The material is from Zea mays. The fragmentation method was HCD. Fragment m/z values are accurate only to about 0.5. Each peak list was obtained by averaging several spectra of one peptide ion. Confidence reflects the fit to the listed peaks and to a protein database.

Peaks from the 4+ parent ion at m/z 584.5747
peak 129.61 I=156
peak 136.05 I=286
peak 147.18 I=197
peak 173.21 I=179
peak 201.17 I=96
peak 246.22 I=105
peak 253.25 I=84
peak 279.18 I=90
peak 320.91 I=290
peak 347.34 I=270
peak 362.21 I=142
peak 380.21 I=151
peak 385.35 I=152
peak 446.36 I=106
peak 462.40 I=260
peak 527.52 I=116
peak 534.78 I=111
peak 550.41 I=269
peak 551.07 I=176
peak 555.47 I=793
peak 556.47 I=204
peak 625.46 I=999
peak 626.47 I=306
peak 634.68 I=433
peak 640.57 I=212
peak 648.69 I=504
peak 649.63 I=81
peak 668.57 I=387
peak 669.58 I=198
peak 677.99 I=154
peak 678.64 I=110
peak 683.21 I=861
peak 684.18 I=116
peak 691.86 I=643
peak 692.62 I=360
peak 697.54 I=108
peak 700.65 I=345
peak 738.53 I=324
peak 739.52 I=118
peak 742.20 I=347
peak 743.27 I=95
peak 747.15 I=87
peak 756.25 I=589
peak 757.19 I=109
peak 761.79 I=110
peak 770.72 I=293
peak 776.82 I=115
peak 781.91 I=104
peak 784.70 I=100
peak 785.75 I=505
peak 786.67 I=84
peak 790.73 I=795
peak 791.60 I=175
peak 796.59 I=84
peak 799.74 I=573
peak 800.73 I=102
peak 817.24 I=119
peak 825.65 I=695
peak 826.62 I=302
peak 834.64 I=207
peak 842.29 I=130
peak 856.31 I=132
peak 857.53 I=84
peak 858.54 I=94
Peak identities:
| m/z | ion |
|---|---|
| 147.18 | y1 +K |
| 246.22 | y2 +V |
| 347.34 | y3 +T |
| 462.40 | y4 +D |
| 625.46 | y5 +Y |
| 738.53 | y6 +L |
| 825.65 | y7 +S |
| 770.72 | y13²⁺ |
| 834.64 | y14²⁺ +Q |
| 385.35 | b3 +LRD |
| 555.47 | b5 +LG |
| 668.57 | b6 +L |
| 796.59 | b7 +Q |
| 550.41 | b9²⁺ +FR |
| 648.69 | b11²⁺ +PV |
| 756.25 | b13²⁺ +SQ |
| 799.74 | b14²⁺ +S |
| 856.31 | b15²⁺ +L |
| 253.25 | b2-NH3 |
| 683.21 | b12-H2O²⁺ |
| 790.73 | b14-H2O²⁺ |
| 556.47 | b5 isotope |
| 626.47 | y5 isotope |
| 669.58 | b6 isotope |
| 739.52 | y6 isotope |
| 826.62 | y7 isotope |
Putative peptide: LRDLGLQFRPVSQSLYDTVK
P(correct): 0.99
Mods: none; Theoretical neutral mass: 2334.2696 Da; Explained intensity: 59%